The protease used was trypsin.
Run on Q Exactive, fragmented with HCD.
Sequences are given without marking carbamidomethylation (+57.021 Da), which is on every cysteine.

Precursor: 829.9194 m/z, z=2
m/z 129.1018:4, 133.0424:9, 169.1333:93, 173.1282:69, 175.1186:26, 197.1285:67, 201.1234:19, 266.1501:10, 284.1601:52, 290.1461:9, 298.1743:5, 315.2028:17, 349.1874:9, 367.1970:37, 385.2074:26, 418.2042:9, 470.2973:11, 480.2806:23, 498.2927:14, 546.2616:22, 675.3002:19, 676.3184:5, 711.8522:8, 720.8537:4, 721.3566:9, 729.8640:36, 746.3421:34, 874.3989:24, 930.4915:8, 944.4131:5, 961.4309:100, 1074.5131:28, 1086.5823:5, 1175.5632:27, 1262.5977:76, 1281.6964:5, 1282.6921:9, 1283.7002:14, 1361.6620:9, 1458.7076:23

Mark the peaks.
  175.1186 y1
  290.1461 y2
  418.2042 y3
  546.2616 y4
  675.3002 y5
  746.3421 y6
  874.3989 y7
  961.4309 y8
  1074.5131 y9
  1175.5632 y10
  1262.5977 y11
  1361.6620 y12
  1458.7076 y13
  729.8640 y13++
  201.1234 b2
  298.1743 b3
  944.4131 y8-NH3
  720.8537 y13-H2O++
  173.1282 a2
  169.1333 VP-CO internal
  197.1285 VP internal
  266.1501 PVS-H2O internal
  284.1601 PVS internal
  385.2074 PVST internal
  498.2927 PVSTI internal

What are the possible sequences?
TVPVSTISQAEQQDR
Match confidence: 0.99

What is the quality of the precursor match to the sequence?
The calculated value is m/z 829.9208, and the resulting error is -1.7 ppm.

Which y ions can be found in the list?
y1, y2, y3, y4, y5, y6, y7, y8, y9, y10, y11, y12 and y13.